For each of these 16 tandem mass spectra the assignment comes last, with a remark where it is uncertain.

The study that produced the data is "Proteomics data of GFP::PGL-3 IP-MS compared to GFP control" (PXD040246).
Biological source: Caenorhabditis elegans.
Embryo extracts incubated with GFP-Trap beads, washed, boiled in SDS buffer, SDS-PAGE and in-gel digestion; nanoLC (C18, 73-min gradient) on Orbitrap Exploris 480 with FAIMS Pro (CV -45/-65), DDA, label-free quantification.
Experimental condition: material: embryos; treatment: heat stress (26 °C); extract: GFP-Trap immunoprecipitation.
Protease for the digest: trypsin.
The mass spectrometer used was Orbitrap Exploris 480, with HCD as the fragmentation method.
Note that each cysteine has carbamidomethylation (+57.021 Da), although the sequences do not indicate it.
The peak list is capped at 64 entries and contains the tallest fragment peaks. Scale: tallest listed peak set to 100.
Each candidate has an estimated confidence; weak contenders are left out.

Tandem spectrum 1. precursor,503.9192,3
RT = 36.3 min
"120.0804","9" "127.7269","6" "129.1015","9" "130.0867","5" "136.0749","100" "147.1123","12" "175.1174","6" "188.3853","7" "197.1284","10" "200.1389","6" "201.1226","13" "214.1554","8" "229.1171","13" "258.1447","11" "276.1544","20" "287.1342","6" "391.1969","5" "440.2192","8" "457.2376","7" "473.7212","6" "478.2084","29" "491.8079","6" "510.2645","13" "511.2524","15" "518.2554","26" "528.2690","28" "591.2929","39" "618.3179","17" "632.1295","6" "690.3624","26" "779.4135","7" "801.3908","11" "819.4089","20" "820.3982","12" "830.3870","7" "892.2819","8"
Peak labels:
| m/z | ion |
|---|---|
| 136.0749 | imm Y |
| 591.2929 | y5 |
| 478.2084 | y4 |
| 528.2690 | b5 |
| 690.3624 | y6 |
| 518.2554 | y9-H2O^2 |
| 819.4089 | y7 |
| 276.1544 | y2 |
| 511.2524 | b5-NH3 |
| 510.2645 | b5-H2O |
| 201.1226 | internal-IS |
| 229.1171 | internal-EV |
| 147.1123 | y1 |
| 801.3908 | y7-H2O |
| 258.1447 | y2-H2O |
| 129.1015 | y1-H2O |
| 440.2192 | b4-NH3 |
| 214.1554 | a2 |
| 457.2376 | b4 |
| 287.1342 | internal-SQA |
| 130.0867 | y1-NH3 |
Likeliest peptide: QISQAYEVLSDEK
Confidence: 0.99

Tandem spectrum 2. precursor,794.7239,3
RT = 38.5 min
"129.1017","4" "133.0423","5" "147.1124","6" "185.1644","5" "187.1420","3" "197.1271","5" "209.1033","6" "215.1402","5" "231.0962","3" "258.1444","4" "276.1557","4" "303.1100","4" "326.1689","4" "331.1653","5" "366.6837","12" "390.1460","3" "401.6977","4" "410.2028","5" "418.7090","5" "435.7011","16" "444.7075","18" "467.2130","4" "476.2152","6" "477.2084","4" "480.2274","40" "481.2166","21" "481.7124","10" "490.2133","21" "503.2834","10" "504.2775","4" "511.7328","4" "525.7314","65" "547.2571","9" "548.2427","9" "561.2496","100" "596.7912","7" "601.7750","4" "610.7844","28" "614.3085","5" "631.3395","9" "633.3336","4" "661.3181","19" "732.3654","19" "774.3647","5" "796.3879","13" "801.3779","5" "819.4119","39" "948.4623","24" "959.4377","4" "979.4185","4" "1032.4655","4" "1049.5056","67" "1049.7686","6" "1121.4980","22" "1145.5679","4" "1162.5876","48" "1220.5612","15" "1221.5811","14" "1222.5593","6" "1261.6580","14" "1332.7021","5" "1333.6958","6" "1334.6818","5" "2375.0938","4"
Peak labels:
| m/z | ion |
|---|---|
| 561.2496 | b11^2 |
| 1049.5056 | y9 |
| 525.7314 | b10^2 |
| 1162.5876 | y10 |
| 819.4119 | y7 |
| 610.7844 | b12^2 |
| 948.4623 | y8 |
| 1121.4980 | b11 |
| 481.2166 | b9-H2O^2 |
| 490.2133 | b9^2 |
| 661.3181 | b6 |
| 732.3654 | b7 |
| 1220.5612 | b12 |
| 1261.6580 | y11 |
| 366.6837 | b7^2 |
| 503.2834 | y4 |
| 631.3395 | y5 |
| 548.2427 | b5 |
| 147.1124 | y1 |
| 209.1033 | b2 |
| 1333.6958 | y12 M+1 |
| 215.1402 | internal-IT |
| 410.2028 | b8^2 |
| 1332.7021 | y12 |
| 614.3085 | y5-NH3 |
| 331.1653 | b6^2 |
| 801.3779 | b8-H2O |
| 133.0423 | imm C(cam) |
| 197.1271 | internal-IT-H2O |
| 129.1017 | y1-H2O |
| 477.2084 | b4 |
| 258.1444 | y2-H2O |
| 979.4185 | b9 |
| 303.1100 | internal-CAA |
| 601.7750 | b12-H2O^2 |
| 1032.4655 | b10-H2O |
| 276.1557 | y2 |
| 401.6977 | y7-NH3^2 |
| 1145.5679 | y10-NH3 |
| 187.1420 | internal-IT-CO |
| 390.1460 | internal-ASCA |
| 231.0962 | internal-TE |
Likeliest peptide: HAHMAIASCAAVITESTQNLEK
Confidence: 0.99

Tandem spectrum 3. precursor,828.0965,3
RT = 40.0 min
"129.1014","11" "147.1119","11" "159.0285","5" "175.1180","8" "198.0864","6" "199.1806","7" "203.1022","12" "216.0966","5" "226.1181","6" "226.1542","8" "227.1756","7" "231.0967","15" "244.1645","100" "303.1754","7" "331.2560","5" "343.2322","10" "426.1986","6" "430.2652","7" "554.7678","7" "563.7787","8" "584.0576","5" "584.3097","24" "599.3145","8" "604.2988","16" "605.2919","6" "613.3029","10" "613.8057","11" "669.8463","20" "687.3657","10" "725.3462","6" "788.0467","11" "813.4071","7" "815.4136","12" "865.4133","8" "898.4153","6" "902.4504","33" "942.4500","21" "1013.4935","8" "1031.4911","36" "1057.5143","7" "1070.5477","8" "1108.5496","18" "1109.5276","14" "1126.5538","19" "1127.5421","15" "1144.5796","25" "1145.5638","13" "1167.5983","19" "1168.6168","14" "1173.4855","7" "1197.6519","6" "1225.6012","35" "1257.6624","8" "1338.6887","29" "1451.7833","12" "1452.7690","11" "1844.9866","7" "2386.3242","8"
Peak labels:
| m/z | ion |
|---|---|
| 244.1645 | y2 |
| 1031.4911 | y9 |
| 1225.6012 | b11 |
| 902.4504 | y8 |
| 1338.6887 | b12 |
| 1144.5796 | y10 |
| 942.4500 | b8 |
| 669.8463 | b12^2 |
| 604.2988 | b11-H2O^2 |
| 1127.5421 | y10-NH3 |
| 231.0967 | b2 |
| 815.4136 | y7 |
| 1451.7833 | b13 |
| 203.1022 | a2 |
| 129.1014 | y1-H2O |
| 613.8057 | b11^2 M+1 |
| 147.1119 | y1 |
| 687.3657 | y6 |
| 343.2322 | y3 |
| 613.3029 | b11^2 |
| 1257.6624 | y11 |
| 1013.4935 | y9-H2O |
| 226.1542 | y2-H2O |
| 227.1756 | internal-LI |
| 813.4071 | b7 |
| 430.2652 | y4 |
| 554.7678 | b10-H2O^2 |
| 199.1806 | internal-LI-CO |
| 198.0864 | internal-SQ-H2O |
| 216.0966 | internal-SQ |
Likeliest peptide: TEPIRTDEPSVLIESQEQSVPK
Confidence: 0.99

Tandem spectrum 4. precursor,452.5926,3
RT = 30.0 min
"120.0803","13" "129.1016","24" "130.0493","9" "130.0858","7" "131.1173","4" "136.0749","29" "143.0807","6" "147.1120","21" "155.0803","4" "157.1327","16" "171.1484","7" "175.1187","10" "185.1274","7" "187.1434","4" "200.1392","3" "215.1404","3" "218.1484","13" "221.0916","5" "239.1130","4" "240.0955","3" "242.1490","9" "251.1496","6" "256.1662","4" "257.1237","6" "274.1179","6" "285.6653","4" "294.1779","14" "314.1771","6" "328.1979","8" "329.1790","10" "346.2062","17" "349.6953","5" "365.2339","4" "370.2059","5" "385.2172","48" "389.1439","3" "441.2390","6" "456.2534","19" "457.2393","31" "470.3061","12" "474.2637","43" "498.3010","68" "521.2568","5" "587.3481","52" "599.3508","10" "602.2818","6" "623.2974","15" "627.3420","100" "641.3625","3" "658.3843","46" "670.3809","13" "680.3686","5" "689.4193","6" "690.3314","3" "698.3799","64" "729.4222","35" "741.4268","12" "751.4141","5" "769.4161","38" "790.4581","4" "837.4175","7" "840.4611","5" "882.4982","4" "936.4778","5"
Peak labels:
| m/z | ion |
|---|---|
| 627.3420 | b5 |
| 498.3010 | b4 |
| 698.3799 | b6 |
| 587.3481 | y5 |
| 385.2172 | b3 |
| 658.3843 | y6 |
| 474.2637 | y4 |
| 769.4161 | b7 |
| 729.4222 | y7 |
| 457.2393 | y4-NH3 |
| 129.1016 | y1-H2O |
| 147.1120 | y1 |
| 456.2534 | y4-H2O |
| 346.2062 | y3 |
| 157.1327 | internal-AL-CO |
| 294.1779 | y5^2 |
| 218.1484 | y2 |
| 670.3809 | a6 |
| 120.0803 | b2-NH3^2 |
| 470.3061 | a4 |
| 329.1790 | y3-NH3 |
| 599.3508 | a5 |
| 242.1490 | internal-LQ |
| 328.1979 | y3-H2O |
| 130.0858 | y1-NH3 |
| 185.1274 | internal-AL |
| 143.0807 | internal-AA |
| 257.1237 | internal-QQ |
| 314.1771 | b5^2 |
| 349.6953 | b6^2 |
| 680.3686 | b6-H2O |
| 370.2059 | internal-LQQ |
| 256.1662 | internal-AAL |
| 285.6653 | y5-NH3^2 |
| 882.4982 | b8 |
| 641.3625 | y6-NH3 |
| 200.1392 | y2-H2O |
Likeliest peptide: RVELEAALQQAK
Confidence: 0.99

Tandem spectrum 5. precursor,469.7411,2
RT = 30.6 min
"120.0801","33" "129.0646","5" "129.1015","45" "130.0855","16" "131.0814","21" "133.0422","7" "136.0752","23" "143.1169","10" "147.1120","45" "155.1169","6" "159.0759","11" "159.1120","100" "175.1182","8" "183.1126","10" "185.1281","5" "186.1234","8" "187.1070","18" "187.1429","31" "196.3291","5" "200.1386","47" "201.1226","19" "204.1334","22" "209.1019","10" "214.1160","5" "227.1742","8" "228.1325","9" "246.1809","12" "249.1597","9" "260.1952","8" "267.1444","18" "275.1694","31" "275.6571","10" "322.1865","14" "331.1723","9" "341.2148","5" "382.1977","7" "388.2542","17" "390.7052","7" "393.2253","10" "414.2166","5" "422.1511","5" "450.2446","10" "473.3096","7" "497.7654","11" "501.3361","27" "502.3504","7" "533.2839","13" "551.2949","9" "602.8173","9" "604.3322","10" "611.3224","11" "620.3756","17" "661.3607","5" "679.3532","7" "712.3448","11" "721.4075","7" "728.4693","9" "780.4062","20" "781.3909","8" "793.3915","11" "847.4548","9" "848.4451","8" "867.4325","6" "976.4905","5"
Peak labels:
| m/z | ion |
|---|---|
| 129.1015 | y1-H2O |
| 147.1120 | y1 |
| 120.0801 | imm F |
| 131.0814 | a2 |
| 780.4062 | y6 |
| 620.3756 | y5 |
| 130.0855 | y1-NH3 |
| 159.0759 | b2 |
| 260.1952 | y2 |
| 390.7052 | y6^2 |
| 473.3096 | y4 |
| 133.0422 | imm C(cam) |
| 382.1977 | y6-NH3^2 |
| 867.4325 | y7 |
Likeliest peptide: ASCFNVLK
Confidence: 0.99

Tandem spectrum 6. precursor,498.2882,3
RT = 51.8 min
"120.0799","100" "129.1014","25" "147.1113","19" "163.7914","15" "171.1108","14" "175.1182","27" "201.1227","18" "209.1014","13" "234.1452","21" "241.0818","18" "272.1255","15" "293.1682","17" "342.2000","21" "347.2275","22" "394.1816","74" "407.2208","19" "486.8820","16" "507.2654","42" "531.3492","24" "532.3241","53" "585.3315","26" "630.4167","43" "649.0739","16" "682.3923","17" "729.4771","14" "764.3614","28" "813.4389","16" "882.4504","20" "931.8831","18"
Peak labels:
| m/z | ion |
|---|---|
| 394.1816 | b4 |
| 630.4167 | y6 |
| 507.2654 | b5 |
| 764.3614 | b7 |
| 129.1014 | y1-H2O |
| 531.3492 | y5 |
| 347.2275 | y3 |
| 234.1452 | y2 |
| 147.1113 | y1 |
| 729.4771 | y7 |
| 209.1014 | b2 |
Likeliest peptide: HAANLQEVVAILSK
Confidence: 0.99

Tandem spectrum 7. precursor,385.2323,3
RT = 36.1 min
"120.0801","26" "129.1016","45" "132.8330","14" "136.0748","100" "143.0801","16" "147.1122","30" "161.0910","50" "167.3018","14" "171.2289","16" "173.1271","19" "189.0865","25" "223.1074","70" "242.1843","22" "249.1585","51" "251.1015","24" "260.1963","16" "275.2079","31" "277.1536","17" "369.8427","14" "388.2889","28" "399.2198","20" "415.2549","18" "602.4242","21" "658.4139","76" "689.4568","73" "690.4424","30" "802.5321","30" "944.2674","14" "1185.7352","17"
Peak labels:
| m/z | ion |
|---|---|
| 136.0748 | imm Y |
| 689.4568 | y6 |
| 223.1074 | internal-SY-CO |
| 249.1585 | internal-YL-CO |
| 161.0910 | a2 |
| 129.1016 | y1-H2O |
| 275.2079 | y2 |
| 802.5321 | y7 |
| 147.1122 | y1 |
| 388.2889 | y3 |
| 189.0865 | b2 |
| 251.1015 | internal-SY |
| 242.1843 | internal-LK |
| 602.4242 | y5 |
| 415.2549 | internal-LSTI |
| 277.1536 | internal-YL |
Likeliest peptide: TSYLSTILKK
Confidence: 0.99

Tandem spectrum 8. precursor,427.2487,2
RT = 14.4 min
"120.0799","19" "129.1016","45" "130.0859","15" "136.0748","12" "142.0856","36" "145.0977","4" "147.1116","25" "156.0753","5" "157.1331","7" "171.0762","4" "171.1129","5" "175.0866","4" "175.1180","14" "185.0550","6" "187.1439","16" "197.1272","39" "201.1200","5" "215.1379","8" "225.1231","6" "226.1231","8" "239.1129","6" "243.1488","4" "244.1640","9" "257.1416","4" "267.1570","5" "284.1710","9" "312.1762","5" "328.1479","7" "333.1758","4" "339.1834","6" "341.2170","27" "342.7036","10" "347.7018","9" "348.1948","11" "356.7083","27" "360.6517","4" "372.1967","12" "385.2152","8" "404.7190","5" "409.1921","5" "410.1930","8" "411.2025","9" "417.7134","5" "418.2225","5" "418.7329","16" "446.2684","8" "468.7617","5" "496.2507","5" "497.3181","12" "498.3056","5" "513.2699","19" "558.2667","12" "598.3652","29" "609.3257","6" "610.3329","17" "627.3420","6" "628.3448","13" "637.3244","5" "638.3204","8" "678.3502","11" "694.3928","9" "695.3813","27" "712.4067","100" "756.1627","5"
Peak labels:
| m/z | ion |
|---|---|
| 712.4067 | y6 |
| 129.1016 | y1-H2O |
| 142.0856 | b1 |
| 598.3652 | y5 |
| 341.2170 | y3 |
| 695.3813 | y6-NH3 |
| 356.7083 | y6^2 |
| 147.1116 | y1 |
| 610.3329 | b5 |
| 418.7329 | precursor-NH3^2 |
| 130.0859 | y1-NH3 |
| 497.3181 | y4 |
| 372.1967 | internal-NTR |
| 348.1948 | y6-NH3^2 |
| 694.3928 | y6-H2O |
| 347.7018 | y6-H2O^2 |
| 244.1640 | y2 |
| 496.2507 | b4-NH3 |
| 257.1416 | b4^2 |
Likeliest peptide: (ac)-VNTRPPK
Confidence: 0.99

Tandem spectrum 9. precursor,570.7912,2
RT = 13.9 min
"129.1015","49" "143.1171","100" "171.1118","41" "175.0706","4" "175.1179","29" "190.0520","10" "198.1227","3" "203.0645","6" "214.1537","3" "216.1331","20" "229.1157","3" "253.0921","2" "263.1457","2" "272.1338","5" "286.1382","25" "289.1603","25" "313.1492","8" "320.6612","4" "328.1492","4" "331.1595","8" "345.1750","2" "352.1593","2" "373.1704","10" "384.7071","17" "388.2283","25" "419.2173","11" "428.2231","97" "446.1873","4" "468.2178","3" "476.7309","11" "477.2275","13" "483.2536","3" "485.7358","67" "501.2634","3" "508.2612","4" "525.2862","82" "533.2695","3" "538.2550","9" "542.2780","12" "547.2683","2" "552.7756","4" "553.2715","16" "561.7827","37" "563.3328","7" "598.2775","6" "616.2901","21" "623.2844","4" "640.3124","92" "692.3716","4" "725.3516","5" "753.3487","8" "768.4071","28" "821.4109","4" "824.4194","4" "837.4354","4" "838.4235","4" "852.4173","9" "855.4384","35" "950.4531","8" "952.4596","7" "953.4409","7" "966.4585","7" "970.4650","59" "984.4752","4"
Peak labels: nothing assigned
Likeliest peptide: unknown

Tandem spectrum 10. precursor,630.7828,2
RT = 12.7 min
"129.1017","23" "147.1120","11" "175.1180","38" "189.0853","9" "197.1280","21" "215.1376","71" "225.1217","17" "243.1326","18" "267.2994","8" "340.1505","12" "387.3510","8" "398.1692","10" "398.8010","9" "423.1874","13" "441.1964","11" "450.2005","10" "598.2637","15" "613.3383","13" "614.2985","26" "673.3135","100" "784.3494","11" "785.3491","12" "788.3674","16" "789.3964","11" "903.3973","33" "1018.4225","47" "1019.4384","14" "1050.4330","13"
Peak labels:
| m/z | ion |
|---|---|
| 673.3135 | y6 |
| 215.1376 | a2 |
| 1018.4225 | y9 |
| 903.3973 | y8 |
| 129.1017 | y1-H2O |
| 243.1326 | b2 |
| 225.1217 | b2-H2O |
| 340.1505 | b3-H2O |
| 441.1964 | b4-H2O |
| 147.1120 | y1 |
| 784.3494 | y7-H2O |
Likeliest peptide: EIDTEPNGEEK
Confidence: 0.90

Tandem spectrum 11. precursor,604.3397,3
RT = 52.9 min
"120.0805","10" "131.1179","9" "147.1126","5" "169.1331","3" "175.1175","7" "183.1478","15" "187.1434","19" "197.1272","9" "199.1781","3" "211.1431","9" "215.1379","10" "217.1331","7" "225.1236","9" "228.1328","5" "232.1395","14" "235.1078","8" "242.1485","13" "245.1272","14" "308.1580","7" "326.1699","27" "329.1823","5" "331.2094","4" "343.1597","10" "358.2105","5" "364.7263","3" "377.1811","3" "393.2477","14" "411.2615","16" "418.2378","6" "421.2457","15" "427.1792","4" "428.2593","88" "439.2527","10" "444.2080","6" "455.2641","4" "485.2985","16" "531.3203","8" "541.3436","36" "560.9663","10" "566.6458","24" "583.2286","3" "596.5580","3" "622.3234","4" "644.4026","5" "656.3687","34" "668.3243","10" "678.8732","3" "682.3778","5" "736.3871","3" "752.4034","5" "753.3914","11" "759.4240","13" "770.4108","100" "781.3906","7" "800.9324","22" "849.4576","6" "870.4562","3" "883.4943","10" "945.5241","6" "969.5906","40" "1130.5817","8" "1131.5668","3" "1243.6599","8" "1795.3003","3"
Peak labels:
| m/z | ion |
|---|---|
| 800.9324 | y13^2 |
| 183.1478 | a2 |
| 759.4240 | y6 |
| 120.0805 | imm F |
| 211.1431 | b2 |
| 1130.5817 | y9 |
| 531.3203 | y4 |
| 1243.6599 | y10 |
| 849.4576 | y14^2 |
| 418.2378 | y3 |
| 644.4026 | y5 |
| 147.1126 | y1 |
| 752.4034 | y12^2 |
| 455.2641 | b4 |
| 622.3234 | y10^2 |
| 678.8732 | y11^2 |
| 870.4562 | y7-NH3 |
Likeliest peptide: IPPFILNEQDILDRK
Confidence: 0.99

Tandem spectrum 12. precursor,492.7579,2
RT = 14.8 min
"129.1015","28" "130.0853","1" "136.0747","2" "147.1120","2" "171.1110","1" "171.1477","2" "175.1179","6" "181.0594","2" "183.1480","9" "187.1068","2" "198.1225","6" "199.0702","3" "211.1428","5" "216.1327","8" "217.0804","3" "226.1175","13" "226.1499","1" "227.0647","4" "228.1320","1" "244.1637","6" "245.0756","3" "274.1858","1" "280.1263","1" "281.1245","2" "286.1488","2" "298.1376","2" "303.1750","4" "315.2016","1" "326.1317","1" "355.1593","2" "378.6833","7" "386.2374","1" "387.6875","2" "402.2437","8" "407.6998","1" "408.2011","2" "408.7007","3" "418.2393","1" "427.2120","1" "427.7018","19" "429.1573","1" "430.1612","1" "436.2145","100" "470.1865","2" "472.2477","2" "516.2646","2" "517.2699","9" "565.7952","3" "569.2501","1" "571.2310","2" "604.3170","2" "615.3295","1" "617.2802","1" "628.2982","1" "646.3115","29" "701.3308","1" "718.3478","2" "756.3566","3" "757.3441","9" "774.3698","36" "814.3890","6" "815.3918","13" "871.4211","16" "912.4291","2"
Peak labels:
| m/z | ion |
|---|---|
| 436.2145 | y7^2 |
| 774.3698 | y6 |
| 646.3115 | y5 |
| 427.7018 | y7-NH3^2 |
| 871.4211 | y7 |
| 226.1175 | internal-PQ |
| 757.3441 | y6-NH3 |
| 517.2699 | y4 |
| 183.1480 | a2 |
| 402.2437 | y3 |
| 378.6833 | y6-H2O^2 |
| 198.1225 | internal-PQ-CO |
| 175.1179 | y1 |
| 211.1428 | b2 |
| 303.1750 | y2 |
| 227.0647 | internal-ED-H2O |
| 756.3566 | y6-H2O |
| 245.0756 | internal-ED |
| 217.0804 | internal-ED-CO |
| 355.1593 | internal-PQE |
| 387.6875 | y6^2 |
| 470.1865 | internal-PQED |
| 286.1488 | y2-NH3 |
| 628.2982 | y5-H2O |
| 427.2120 | y7-H2O^2 |
| 569.2501 | internal-PQEDV |
| 228.1320 | internal-VQ |
Likeliest peptide: LPQEDVQR
Confidence: 0.99

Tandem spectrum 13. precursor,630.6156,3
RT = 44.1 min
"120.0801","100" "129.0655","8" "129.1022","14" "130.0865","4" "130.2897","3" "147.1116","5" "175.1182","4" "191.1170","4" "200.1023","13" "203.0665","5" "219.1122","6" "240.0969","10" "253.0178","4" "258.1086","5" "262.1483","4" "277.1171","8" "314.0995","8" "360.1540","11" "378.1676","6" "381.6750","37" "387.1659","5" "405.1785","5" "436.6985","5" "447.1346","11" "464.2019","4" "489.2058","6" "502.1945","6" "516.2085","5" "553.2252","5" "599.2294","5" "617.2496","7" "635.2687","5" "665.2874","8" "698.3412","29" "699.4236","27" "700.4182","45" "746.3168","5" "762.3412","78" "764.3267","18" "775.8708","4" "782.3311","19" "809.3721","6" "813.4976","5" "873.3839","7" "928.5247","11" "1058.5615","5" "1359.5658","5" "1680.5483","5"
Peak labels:
| m/z | ion |
|---|---|
| 120.0801 | imm F |
| 762.3412 | y7 |
| 381.6750 | y7^2 |
| 698.3412 | y7-CH4SO |
| 782.3311 | b6 |
| 764.3267 | b6-H2O |
| 129.1022 | y1-H2O |
| 200.1023 | internal-AQ |
| 360.1540 | internal-FET-H2O |
| 240.0969 | b2-H2O |
| 665.2874 | y6 |
| 277.1171 | internal-FE |
| 873.3839 | y8-NH3 |
| 617.2496 | b5-H2O |
| 219.1122 | internal-FA |
| 378.1676 | internal-FET |
| 502.1945 | internal-PGEM(ox)A |
| 258.1086 | b2 |
| 635.2687 | b5 |
| 436.6985 | y8-H2O^2 |
| 516.2085 | b4-H2O |
| 405.1785 | b3 |
| 387.1659 | b3-H2O |
| 147.1116 | y1 |
| 191.1170 | internal-FA-CO |
| 130.0865 | y1-NH3 |
Likeliest peptide: EQFETFFAQPGEM(ox)ANK
Confidence: 0.90

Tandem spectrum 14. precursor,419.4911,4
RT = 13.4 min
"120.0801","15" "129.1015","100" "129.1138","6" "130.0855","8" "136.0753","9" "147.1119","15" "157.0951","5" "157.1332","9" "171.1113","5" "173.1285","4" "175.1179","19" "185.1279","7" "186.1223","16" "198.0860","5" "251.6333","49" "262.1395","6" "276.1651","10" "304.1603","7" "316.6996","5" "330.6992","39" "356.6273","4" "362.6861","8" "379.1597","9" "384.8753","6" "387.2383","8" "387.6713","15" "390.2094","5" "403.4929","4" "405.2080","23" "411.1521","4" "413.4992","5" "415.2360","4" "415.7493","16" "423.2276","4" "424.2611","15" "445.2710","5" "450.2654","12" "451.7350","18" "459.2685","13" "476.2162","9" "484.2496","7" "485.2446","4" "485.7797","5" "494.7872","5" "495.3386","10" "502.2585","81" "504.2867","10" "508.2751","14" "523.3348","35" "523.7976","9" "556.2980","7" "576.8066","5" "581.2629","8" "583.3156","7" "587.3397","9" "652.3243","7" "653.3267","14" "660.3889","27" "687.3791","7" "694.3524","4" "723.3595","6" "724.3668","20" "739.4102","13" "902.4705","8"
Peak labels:
| m/z | ion |
|---|---|
| 502.2585 | y4 |
| 251.6333 | y4^2 |
| 330.6992 | b6^2 |
| 523.3348 | b5 |
| 660.3889 | b6 |
| 405.2080 | y3 |
| 175.1179 | y1 |
| 451.7350 | y9^2 |
| 415.7493 | b8^2 |
| 186.1223 | internal-GK |
| 424.2611 | b4 |
| 508.2751 | y10^2 |
| 459.2685 | b9^2 |
| 450.2654 | b9-H2O^2 |
| 495.3386 | a5 |
| 504.2867 | internal-PAVVH |
| 587.3397 | b12^2 |
| 902.4705 | y9 |
| 387.2383 | b7^2 |
| 484.2496 | y4-H2O |
| 687.3791 | y6 |
| 304.1603 | y2 |
| 384.8753 | y11^3 |
| 129.1138 | a1 |
| 171.1113 | internal-AV |
| 494.7872 | b10^2 |
| 485.7797 | b10-H2O^2 |
| 576.8066 | y11^2 |
| 415.2360 | precursor-NH3^4 |
| 423.2276 | y8^2 |
| 485.2446 | y4-NH3 |
Likeliest peptide: RPAVVHIGSAGKPTER
Confidence: 0.99

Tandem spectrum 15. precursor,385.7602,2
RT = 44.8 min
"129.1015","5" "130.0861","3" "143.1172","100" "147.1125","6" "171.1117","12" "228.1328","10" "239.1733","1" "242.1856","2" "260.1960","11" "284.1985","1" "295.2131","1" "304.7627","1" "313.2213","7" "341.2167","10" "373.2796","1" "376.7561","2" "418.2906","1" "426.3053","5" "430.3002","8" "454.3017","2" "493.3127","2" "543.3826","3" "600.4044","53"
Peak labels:
| m/z | ion |
|---|---|
| 143.1172 | a2 |
| 600.4044 | y6 |
| 171.1117 | b2 |
| 260.1960 | y2 |
| 228.1328 | b3 |
| 341.2167 | b4 |
| 430.3002 | y4 |
| 313.2213 | a4 |
| 147.1125 | y1 |
| 129.1015 | y1-H2O |
| 543.3826 | y5 |
| 130.0861 | y1-NH3 |
| 242.1856 | y2-H2O |
| 493.3127 | b6-H2O |
| 376.7561 | precursor-H2O^2 |
| 373.2796 | y3 |
Likeliest peptide: GIGLGLLK
Confidence: 0.99

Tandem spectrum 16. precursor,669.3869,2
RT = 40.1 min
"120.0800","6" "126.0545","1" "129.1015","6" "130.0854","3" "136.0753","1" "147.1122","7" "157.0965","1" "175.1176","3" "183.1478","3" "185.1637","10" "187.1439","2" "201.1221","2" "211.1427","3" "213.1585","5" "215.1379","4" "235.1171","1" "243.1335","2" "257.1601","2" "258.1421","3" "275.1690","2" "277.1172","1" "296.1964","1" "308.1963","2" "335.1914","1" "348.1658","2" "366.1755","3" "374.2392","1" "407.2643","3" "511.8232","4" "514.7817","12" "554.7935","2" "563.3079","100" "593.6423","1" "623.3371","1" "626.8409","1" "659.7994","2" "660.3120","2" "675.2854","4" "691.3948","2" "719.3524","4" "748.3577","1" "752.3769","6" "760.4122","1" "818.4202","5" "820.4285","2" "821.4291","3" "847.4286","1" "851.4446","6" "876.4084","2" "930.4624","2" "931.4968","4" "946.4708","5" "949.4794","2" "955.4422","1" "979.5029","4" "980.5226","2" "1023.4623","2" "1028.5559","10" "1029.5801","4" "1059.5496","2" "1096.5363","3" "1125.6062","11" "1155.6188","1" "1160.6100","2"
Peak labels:
| m/z | ion |
|---|---|
| 563.3079 | y10^2 |
| 514.7817 | y9^2 |
| 1125.6062 | y10 |
| 185.1637 | a2 |
| 1028.5559 | y9 |
| 147.1122 | y1 |
| 129.1015 | y1-H2O |
| 818.4202 | y7 |
| 213.1585 | b2 |
| 931.4968 | y8 |
| 719.3524 | y6 |
| 258.1421 | y2-NH3 |
| 407.2643 | b4 |
| 130.0854 | y1-NH3 |
| 183.1478 | internal-IP-CO |
| 211.1427 | internal-IP |
| 554.7935 | y10-NH3^2 |
| 275.1690 | y2 |
| 308.1963 | internal-IPP |
| 257.1601 | y2-H2O |
| 623.3371 | internal-PPLVSE |
| 374.2392 | y3 |
Likeliest peptide: VIPPLVSEEVQK
Confidence: 0.99